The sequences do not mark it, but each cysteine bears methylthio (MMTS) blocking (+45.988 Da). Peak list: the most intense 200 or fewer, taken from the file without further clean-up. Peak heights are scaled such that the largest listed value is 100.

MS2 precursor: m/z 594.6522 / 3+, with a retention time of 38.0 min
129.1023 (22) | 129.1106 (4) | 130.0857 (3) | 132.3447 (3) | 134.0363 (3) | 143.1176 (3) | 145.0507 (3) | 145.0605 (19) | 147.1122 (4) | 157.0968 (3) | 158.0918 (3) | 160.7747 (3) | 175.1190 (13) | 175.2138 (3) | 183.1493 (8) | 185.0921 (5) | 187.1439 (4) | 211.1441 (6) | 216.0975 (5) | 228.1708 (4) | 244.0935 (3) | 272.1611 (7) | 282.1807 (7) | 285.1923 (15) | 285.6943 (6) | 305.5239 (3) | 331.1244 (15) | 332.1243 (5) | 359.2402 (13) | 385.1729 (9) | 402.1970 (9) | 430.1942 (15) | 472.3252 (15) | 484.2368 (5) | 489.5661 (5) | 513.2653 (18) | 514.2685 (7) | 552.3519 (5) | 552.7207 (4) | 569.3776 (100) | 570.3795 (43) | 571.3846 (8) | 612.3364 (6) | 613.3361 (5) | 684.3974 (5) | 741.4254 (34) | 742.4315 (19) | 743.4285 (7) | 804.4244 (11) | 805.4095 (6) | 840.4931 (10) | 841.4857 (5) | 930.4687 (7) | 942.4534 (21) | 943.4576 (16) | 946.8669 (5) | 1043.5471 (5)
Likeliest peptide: SGADVKPSAEVGDPLALR (confidence 99%)
Modifications: none
Molecular formula: C76H128N22O27
Mass error: +1.6 ppm
Cleavages seen: 11 of 17
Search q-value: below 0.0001
From protein: Uncharacterized protein LOC103523349 (LOC103523349, A0A1S3DS45)
Residues: 123-140
Organism: Diaphorina citri
Neutral mass: 1780.935 Da
Stretches of unproven order: S1-G2, K6-E10, A16-L17
Assigned peaks: 129.1023 is VG-CO internal | 145.0605 is b2 | 157.0968 is VG internal | 158.0918 is y1-NH3 | 175.1190 is y1 | 183.1493 is PL-CO internal | 185.0921 is PS internal | 211.1441 is PL internal | 216.0975 is b3 | 228.1708 is VK internal | 244.0935 is GAD internal | 282.1807 is PLA internal | 285.1923 is y5++ | 285.6943 is y5++ M+1 | 331.1244 is b4 | 332.1243 is b4 M+1 | 359.2402 is y3 | 385.1729 is PSAE internal | 402.1970 is a5 | 430.1942 is b5 | 472.3252 is y4 | 484.2368 is PSAEV internal | 552.3519 is y5-NH3 | 569.3776 is y5 | 570.3795 is y5 M+1 | 571.3846 is y5 M+2 | 684.3974 is y6 | 741.4254 is y7 | 742.4315 is y7 M+1 | 743.4285 is y7 M+2 | 804.4244 is b17++ | 840.4931 is y8 | 942.4534 is b10 | 943.4576 is b10 M+1

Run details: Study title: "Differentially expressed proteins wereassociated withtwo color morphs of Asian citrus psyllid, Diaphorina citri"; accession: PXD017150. Sampled organism(s): Diaphorina citri. The peptides result from digestion with trypsin. Source instrument: Q Exactive.